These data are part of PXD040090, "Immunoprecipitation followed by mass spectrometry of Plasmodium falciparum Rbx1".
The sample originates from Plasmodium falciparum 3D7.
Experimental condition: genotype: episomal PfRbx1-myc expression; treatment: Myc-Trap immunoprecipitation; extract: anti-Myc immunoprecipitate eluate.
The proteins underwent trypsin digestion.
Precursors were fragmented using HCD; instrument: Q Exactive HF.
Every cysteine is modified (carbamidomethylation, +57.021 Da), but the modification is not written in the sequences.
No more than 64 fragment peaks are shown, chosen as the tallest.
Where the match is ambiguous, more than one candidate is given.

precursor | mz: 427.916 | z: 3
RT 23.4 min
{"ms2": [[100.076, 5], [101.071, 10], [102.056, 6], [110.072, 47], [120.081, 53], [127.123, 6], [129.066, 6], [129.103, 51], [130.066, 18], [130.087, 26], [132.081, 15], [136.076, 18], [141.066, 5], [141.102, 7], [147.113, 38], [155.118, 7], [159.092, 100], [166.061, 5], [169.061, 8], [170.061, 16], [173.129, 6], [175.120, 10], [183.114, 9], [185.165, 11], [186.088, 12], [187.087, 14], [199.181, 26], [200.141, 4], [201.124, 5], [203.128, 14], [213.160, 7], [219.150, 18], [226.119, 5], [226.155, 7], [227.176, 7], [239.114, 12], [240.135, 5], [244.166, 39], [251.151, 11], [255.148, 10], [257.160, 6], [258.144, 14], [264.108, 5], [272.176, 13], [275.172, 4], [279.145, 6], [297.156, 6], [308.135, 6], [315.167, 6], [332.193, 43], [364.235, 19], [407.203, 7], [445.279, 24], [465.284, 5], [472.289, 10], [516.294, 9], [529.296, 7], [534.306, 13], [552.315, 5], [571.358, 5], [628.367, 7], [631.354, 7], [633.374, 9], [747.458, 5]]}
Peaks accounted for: 101.071 is Q immonium; 110.072 is H immonium; 129.103 is y1-H2O; 130.087 is y1-NH3; 147.113 is y1; 159.092 is W immonium; 186.088 is internal-GQ; 199.181 is a2; 227.176 is b2; 239.114 is internal-HT; 251.151 is internal-IH; 257.160 is y2-H2O; 258.144 is y2-NH3; 275.172 is y2; 315.167 is y3-NH3; 332.193 is y3; 364.235 is b3; 445.279 is y4; 465.284 is b4; 534.306 is b5-H2O; 552.315 is b5; 631.354 is y5; 633.374 is b6-H2O
Assignment: IIHTSVWIGQK [near certain, 99%]
Calculated monoisotopic mass: 1280.7241 Da | Bonds covered: 9 of 10 | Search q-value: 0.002 | Protein's organism: Plasmodium falciparum | Precursor neutral mass: 1280.726 Da